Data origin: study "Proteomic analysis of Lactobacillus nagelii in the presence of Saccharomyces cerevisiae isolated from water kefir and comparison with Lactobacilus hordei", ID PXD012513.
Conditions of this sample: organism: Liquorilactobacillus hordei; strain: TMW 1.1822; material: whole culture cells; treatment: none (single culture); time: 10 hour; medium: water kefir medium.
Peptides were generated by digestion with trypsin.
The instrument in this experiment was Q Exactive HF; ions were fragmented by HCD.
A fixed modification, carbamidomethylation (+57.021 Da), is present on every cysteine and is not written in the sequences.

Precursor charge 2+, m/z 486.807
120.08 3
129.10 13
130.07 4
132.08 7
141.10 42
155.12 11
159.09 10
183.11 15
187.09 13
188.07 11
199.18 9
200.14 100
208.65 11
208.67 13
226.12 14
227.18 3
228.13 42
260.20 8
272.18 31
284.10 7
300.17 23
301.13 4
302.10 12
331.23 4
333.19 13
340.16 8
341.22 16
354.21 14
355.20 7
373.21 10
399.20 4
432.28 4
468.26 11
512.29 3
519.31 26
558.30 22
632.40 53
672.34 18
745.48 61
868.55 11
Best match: NLIISTALK, probability 99%
Mods: none | Calculated mass: 971.6015 Da | Bond coverage: 6 of 8 | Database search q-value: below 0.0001 | From protein: Homoserine kinase (thrB, A0A3Q8C8A8) | Observed mass: 971.599 Da | Order not fixed by the main ion series: N1-L2, L8-K9
Explained peaks: y2 +LK (260.20), y3 +A (331.23), y4 +T (432.28), y5 +S (519.31), y6 +I (632.40), y7 +I (745.48), b2 +NL (228.13), b3 +I (341.22), y1-18 (129.10), a2 (200.14), LI-28 internal (199.18), LI internal (227.18), ISTA internal (373.21)